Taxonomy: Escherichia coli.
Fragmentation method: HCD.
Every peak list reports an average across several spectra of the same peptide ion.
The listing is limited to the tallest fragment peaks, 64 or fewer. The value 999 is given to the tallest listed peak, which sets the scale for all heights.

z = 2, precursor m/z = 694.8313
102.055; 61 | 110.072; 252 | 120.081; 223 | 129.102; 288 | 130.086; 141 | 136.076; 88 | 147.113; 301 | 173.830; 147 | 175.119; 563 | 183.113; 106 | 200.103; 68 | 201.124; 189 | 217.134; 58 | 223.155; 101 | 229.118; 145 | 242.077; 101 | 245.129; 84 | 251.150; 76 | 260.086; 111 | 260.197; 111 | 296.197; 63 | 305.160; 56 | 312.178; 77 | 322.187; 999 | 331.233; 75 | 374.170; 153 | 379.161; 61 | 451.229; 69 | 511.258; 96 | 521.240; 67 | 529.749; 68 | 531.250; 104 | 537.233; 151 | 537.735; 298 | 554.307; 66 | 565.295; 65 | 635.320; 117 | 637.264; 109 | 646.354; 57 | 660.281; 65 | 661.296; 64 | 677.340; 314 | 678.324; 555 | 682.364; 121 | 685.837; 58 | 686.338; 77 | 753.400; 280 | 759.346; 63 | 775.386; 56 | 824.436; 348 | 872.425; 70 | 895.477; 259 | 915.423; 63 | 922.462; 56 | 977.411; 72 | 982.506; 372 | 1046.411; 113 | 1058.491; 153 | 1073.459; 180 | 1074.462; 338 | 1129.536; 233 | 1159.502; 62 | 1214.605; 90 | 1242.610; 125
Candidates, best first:
#1 N[Deamidated]GSFSAAAQELHR [0.99]
Mods: deamidation on N1 | Explained intensity: 29% | Source protein: HTH-type transcriptional regulator PunR (punR, P0ACR2) | Protein positions: 16-28
Fragment annotation:
* 175.119 = y1
* 982.506 = y9
* 824.436 = y7
* 753.400 = y6
* 895.477 = y8
* 110.072 = Imm-H
* 120.081 = Imm-F
* 682.364 = y5
* 260.086 = b3
* 242.077 = b3-H2O
* 312.178 = y2
* 554.307 = y4
* 565.295 = y10^2
* 379.161 = int. GSFS
* 102.055 = Imm-E